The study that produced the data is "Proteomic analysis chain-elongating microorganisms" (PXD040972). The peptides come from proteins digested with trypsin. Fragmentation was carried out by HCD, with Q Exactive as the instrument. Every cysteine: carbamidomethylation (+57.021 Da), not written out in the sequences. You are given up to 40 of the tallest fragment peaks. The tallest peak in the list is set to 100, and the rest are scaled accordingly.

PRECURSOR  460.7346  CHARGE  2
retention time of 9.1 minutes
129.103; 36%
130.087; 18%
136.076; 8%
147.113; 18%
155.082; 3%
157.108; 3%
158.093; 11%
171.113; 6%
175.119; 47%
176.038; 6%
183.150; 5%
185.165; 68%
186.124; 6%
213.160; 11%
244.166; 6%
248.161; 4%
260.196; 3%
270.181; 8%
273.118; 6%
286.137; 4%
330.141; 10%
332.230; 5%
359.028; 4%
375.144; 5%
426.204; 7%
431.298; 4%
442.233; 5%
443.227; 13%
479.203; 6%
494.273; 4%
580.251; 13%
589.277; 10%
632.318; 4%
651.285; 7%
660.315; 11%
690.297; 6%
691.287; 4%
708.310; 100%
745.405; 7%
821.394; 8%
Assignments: 175.119 y1 +R, 479.203 y4 +SCG, 580.251 y5 +T, 651.285 y6 +A, 708.310 y7 +G, 821.394 y8 +I, 213.160 b2 +VI, 270.181 b3 +G, 157.108 y1-H2O, 158.093 y1-NH3, 375.144 y3-NH3, 690.297 y7-H2O, 691.287 y7-NH3, 185.165 a2, 171.113 int IG
Top hit: VIGATSCGR - 0.99
Molecular formula: C36H65N13O13S
Calculated monoisotopic mass: 919.4546 Da
Share of listed intensity explained: 59%
Bond coverage: 6 of 8
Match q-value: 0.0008